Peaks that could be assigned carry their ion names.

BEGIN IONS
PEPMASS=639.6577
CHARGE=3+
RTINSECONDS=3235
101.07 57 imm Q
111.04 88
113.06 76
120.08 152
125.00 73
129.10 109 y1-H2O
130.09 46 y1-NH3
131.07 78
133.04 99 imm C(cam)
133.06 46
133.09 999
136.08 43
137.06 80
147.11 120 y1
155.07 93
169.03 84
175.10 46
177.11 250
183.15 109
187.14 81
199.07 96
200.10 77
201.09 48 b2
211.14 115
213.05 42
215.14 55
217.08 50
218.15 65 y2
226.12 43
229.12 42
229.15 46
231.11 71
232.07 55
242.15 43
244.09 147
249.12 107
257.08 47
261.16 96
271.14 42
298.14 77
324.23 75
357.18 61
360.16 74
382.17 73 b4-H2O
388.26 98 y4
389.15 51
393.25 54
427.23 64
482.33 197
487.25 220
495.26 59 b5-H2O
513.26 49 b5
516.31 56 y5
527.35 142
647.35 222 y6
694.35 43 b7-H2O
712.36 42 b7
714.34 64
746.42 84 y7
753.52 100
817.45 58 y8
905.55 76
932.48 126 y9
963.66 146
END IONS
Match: EAAQLQAC(cam)LDAVMQGLAK
Est. probability: 0.99
Mods: carbamidomethylation on C8 | Chemical formula: C80H137N23O27S2 | Precursor error: +0.9 ppm | Share of listed intensity explained: 23% | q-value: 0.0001 | Order not fixed by the main ion series: E1-A2, A3-L5, Q6-A7, C8-L9, G15-L16

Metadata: The sample was taken from Arabidopsis thaliana. The study looks for proteins that interact with QQS in Arabidopsis anthers at flower stages 12-15. Anthers from plants overexpressing tagged QQS (35S:QQS-Flag or 35S:QQS-GFP) and from wild type were immunoprecipitated with anti-FLAG or anti-GFP and analysed by MS. Wild type serves as the background control for each tag. The sample: material: anthers; time: flower stage 12-15; genotype: wild type; extract: anti-FLAG immunoprecipitation. Protease used: trypsin. Spectra from LTQ, fragmentation method HCD.